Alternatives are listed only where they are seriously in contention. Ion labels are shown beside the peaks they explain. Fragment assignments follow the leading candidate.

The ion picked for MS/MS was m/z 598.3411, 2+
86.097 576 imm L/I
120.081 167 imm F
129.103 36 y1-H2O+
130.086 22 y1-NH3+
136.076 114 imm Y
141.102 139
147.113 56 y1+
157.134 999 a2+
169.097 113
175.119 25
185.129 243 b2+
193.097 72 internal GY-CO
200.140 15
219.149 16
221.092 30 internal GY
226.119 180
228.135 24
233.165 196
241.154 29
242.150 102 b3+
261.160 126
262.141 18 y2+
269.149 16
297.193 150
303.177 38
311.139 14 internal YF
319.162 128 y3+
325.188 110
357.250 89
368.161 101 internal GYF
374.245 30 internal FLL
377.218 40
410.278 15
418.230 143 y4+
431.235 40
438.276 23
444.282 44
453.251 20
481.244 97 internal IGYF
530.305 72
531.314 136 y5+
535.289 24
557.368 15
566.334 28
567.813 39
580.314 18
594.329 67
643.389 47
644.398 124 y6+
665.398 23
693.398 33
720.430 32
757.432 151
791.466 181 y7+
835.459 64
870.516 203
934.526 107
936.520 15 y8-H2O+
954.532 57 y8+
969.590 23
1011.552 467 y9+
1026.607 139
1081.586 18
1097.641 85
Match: AIGYFLLVGDK
Probability correct: 0.99
Modifications: none
Molecular formula: C58H90N12O15
Monoisotopic mass: 1194.6649 Da
Precursor mass error: +2.3 ppm
Intensity explained: 60%
Backbone bonds with an ion: 9 of 10
Order not fixed by the main ion series: A1-I2
Probable second peptide in the scan: LFVDYLSPLK [z=2] - b2+ 261.160, y3+ 357.250, y4+ 444.282, y5+ 557.368, y6+ 720.430, y7+ 835.459, y8+ 934.526, y9+ 1081.586

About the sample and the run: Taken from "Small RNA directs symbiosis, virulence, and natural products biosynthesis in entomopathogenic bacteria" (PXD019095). Sampled organism(s): Photorhabdus laumondii. The peptides result from digestion with trypsin. The instrument used was Q Exactive.